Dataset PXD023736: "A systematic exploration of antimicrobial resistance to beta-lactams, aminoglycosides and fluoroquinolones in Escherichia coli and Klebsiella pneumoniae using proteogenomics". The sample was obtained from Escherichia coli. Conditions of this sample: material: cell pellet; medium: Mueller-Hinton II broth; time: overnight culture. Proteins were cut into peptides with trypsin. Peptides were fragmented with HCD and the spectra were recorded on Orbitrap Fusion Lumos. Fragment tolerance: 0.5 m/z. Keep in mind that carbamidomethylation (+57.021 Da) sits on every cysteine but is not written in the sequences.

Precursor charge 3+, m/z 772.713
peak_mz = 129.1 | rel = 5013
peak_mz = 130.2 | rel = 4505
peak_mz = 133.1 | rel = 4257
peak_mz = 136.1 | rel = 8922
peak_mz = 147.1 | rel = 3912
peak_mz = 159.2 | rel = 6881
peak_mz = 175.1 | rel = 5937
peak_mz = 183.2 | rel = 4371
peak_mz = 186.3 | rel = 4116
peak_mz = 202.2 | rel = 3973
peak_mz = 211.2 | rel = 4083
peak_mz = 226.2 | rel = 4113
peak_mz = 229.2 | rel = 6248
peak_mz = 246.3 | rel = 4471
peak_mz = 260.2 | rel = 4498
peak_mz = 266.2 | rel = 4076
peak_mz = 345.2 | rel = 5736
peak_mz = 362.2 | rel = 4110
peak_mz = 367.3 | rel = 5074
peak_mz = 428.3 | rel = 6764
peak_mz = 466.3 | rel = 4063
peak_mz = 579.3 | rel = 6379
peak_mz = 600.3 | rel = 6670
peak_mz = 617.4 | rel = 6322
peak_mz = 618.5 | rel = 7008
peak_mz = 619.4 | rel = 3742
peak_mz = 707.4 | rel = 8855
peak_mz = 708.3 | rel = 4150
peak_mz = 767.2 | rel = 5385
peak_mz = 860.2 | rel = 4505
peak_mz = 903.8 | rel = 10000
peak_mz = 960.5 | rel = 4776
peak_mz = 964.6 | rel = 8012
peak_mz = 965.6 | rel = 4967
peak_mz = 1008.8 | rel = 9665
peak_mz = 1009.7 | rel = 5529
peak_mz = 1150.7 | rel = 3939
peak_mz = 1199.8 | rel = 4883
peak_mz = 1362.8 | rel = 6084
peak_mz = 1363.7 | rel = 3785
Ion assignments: imm Y 136.1, imm W 159.2, y1 175.1, b2 202.2, b3 362.2, y3 466.3, y4 579.3, y5 707.4, y5 M+1 708.3, y8 964.6, y8 M+1 965.6, y9 1150.7, y11 1362.8, y11 M+1 1363.7
Top hit: SNCLITHQPDWGSIQIQYR (confidence 50%); SNCLITHQPDWGSLQIQYR (confidence 50%)
The I/L forms fit the peaks equally well.